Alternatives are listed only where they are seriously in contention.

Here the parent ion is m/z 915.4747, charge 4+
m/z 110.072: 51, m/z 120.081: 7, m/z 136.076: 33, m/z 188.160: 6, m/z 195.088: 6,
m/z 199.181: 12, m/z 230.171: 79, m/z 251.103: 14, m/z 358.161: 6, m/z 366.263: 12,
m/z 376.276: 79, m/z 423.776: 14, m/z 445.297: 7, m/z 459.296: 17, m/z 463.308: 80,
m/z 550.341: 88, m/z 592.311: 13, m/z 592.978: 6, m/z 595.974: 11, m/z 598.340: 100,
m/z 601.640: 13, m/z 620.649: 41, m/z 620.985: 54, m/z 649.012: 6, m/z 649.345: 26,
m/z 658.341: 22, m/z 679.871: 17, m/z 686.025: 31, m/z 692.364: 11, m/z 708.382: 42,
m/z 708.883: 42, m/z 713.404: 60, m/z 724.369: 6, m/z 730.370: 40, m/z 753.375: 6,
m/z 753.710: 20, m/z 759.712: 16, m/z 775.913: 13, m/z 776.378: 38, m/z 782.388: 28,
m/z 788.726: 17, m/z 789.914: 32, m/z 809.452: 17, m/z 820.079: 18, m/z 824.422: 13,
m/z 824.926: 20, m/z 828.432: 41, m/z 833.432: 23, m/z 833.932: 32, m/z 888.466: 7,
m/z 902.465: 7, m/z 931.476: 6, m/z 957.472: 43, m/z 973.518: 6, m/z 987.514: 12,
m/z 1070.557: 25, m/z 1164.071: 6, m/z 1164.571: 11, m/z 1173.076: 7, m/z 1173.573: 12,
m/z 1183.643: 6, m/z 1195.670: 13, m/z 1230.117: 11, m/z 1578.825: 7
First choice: [+229.1629]-K[+229.1629]TASAYDYGYSHGLTDSSLLLEDYSSK[+229.1629] [0.99]
Mods: a TMT 6/10/11-plex tag on the N-terminus, a TMT 6/10/11-plex tag on K1 and a TMT 6/10/11-plex tag on K27; Elemental formula: C155[13C]12H255N34[15N]3O54; Calculated monoisotopic mass: 3657.8659 Da; Precursor error: +1.0 ppm; Share of listed intensity explained: 76%; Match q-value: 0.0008; Taxon: Mus musculus; Precursor neutral mass: 3657.870 Da; Order not fixed by the main ion series: K1-S4, Y6-D7, T15-D16, S17-L19
Peaks accounted for:
110.072  imm(H)
136.076  imm(Y)
195.088  int HG
230.171  whole tag
251.103  int YS
358.161  int LED
376.276  y1
423.776  b4++
445.297  y2-H2O
459.296  b5++
463.308  y2
550.341  y3
598.340  b7++
601.640  b12+++
620.649  b13+++
620.985  b13+++ iso1
658.341  b14+++
679.871  b8++
708.382  b9++
708.883  b9++ iso1
713.404  y4
730.370  b16+++
789.914  b10++
824.422  b11-H2O++
824.926  b11-H2O++ iso1
828.432  y5
833.432  b11++
833.932  b11++ iso1
957.472  y6
1070.557  y7
1173.076  b18-H2O++
1173.573  b18-NH3++
1183.643  y8
1195.670  b7
1230.117  b19-NH3++
1578.825  b10

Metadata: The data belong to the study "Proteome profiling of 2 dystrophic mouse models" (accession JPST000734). Sample source (organism): Mus musculus. Conditions of this sample: strain: C57BL/6 background; material: tibialis anterior muscle; health: mixed: healthy and Duchenne muscular dystrophy models; time: 80 weeks of age; multiplexed genotypes: wild type, mdx, mdx52 (3 mice each); fraction: IEF fraction 66. Peptides were produced with trypsin as the protease. Tandem mass spectra were obtained on Q Exactive by means of HCD fragmentation.